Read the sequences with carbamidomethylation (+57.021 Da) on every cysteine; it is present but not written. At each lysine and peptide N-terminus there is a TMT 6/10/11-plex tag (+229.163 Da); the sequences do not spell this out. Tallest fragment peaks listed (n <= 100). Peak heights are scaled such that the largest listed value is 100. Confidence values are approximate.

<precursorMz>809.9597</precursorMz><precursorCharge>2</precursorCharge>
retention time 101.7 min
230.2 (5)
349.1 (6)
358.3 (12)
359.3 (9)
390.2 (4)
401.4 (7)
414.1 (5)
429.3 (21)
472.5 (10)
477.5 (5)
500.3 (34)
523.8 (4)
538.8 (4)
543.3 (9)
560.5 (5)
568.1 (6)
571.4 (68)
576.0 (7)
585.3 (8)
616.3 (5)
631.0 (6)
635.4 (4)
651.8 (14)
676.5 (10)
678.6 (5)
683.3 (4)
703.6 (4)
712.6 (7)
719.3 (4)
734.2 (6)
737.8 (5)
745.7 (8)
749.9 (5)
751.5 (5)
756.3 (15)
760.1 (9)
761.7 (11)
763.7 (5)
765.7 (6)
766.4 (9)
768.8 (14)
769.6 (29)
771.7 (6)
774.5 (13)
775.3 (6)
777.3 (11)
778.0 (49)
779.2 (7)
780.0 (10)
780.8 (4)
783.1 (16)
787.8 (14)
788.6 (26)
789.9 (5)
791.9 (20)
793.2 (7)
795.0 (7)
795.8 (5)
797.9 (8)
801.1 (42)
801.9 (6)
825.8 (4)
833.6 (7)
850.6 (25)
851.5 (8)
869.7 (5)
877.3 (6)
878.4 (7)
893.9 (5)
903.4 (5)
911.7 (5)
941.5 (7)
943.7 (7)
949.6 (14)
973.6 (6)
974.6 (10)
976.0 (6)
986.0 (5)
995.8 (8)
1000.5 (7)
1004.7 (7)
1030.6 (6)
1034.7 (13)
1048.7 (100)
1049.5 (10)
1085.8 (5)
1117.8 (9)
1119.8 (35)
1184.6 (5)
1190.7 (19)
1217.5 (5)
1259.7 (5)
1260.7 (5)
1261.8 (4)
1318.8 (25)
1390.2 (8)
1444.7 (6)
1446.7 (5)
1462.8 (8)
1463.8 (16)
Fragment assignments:
585.3 y5+
850.6 y8+ +PPA
1048.7 y10+ +PT
1119.8 y11+ +A
560.5 y11++
1190.7 y12+ +A
1318.8 y14+ +GA
358.3 b2+ +AG
429.3 b3+ +A
500.3 b4+ +A
571.4 b5+ +A
769.6 b7+ +PT
1034.7 b10+ +PPA
1260.7 b12+ +PE
833.6 y8-NH3+
1030.6 y10-H2O+
751.5 b7-H2O+
401.4 a3+
472.5 a4+
801.1 precursor-H2O++
851.5 y8+ M+1
1049.5 y10+ M+1
Peptide: AGAAAPTPPAPELAR
Assignment confidence: 0.99
Competing matches: n/a
Modified residues: only the fixed ones | Chemical formula: C69[13C]4H120N19[15N]O21 | Calculated monoisotopic mass: 1617.9041 Da | Precursor mass error: +0.4 ppm | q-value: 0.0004 | Measured neutral mass: 1617.905 Da | Order not fixed by the main ion series: P6-T7, P8-A10, P11-E12, L13-R15

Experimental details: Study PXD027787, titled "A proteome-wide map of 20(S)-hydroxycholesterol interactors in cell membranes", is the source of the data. The sample under study is from Mus musculus. Sample details: strain: NIH3T3; material: cell lysate; extract: biotinylated 20(S)-hydroxycholesterol probe pulldown; method: TMT10plex labelling, real-time search. The proteins had been digested by trypsin. Fragmentation by CID. Fragment masses are of low resolution, good to about 0.5 m/z.